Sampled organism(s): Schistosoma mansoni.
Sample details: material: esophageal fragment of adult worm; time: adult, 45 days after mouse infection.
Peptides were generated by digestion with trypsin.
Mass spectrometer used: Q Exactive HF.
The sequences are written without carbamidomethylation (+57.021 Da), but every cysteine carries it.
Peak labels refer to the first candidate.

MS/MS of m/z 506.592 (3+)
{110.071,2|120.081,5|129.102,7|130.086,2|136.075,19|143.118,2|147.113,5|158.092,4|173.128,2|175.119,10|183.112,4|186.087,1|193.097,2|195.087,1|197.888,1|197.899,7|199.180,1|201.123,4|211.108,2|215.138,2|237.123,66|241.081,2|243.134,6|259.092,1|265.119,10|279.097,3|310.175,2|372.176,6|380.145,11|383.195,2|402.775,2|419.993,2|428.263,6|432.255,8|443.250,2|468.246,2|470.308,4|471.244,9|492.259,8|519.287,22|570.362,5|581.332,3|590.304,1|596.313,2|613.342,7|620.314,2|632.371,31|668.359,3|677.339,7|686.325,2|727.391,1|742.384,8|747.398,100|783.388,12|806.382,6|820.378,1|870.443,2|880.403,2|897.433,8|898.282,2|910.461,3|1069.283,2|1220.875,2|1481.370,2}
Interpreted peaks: [(175.119, "y1 +R"), (492.259, "y4 +AM(+15.99)V"), (620.314, "y5 +Q"), (677.339, "y6 +G"), (806.382, "y7 +E"), (243.134, "b2 +IE"), (372.176, "b3 +E"), (471.244, "b4 +V"), (158.092, "y1-NH3"), (428.263, "y4-CH4SO"), (613.342, "y6-CH4SO"), (742.384, "y7-CH4SO"), (870.443, "y8-CH4SO"), (215.138, "a2"), (443.250, "a4")]
Best hit: IEEVIQEGQAM(+15.99)VR
Chance of being right: 0.90
Modifications: oxidation on M11 | Explained intensity: 18% | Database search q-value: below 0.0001 | Order not shown by the fragments: I1-E2, I5-Q6, A10-V12
Probably co-isolated: TYDLSGSIR (2+), giving b2 265.119, b3 380.145, y4 432.255, y5 519.287, y6 632.371, y7 747.398, y8 910.461